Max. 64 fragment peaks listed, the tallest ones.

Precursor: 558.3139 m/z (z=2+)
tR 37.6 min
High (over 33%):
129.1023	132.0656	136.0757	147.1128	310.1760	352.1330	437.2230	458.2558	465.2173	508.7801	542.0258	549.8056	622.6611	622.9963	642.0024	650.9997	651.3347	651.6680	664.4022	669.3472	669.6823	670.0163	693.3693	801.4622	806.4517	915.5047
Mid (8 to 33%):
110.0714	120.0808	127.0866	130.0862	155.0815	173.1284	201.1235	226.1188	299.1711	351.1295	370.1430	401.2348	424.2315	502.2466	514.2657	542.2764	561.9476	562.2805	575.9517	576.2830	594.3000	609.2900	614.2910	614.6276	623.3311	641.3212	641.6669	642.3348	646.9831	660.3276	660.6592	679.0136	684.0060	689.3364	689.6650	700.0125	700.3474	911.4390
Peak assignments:
m/z 110.07: imm(H)
m/z 129.10: y(1)-H2O
m/z 130.09: y(1)-NH3
m/z 136.08: imm(Y)
m/z 147.11: y(1)
m/z 173.13: a(2)
m/z 201.12: b(2)
m/z 310.18: y(2)
m/z 401.23: y(7)++
m/z 458.26: y(8)++
m/z 508.78: y(9)++
m/z 549.81: prec-NH3++
m/z 664.40: y(6)
m/z 693.37: b(7)
m/z 801.46: y(7)
m/z 806.45: b(8)
m/z 915.50: y(8)
Proposed sequence: VTNHGALIYK
Assignment confidence: confident
Other contenders: none
Matched intensity: 35%
Cleavages seen: 7 of 9
From protein: E3 ubiquitin-protein ligase TRIM22 (TRIM22, Q8IYM9)
Observed mass: 1114.613 Da
Order taken from the database: G5-L7

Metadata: The sample comes from Homo sapiens. Sample details: extract: HLA-I bound peptides (immunoprecipitation). Keep in mind that nobody digested this sample with a protease before measuring it. Data were collected with HCD fragmentation on Orbitrap Fusion Lumos.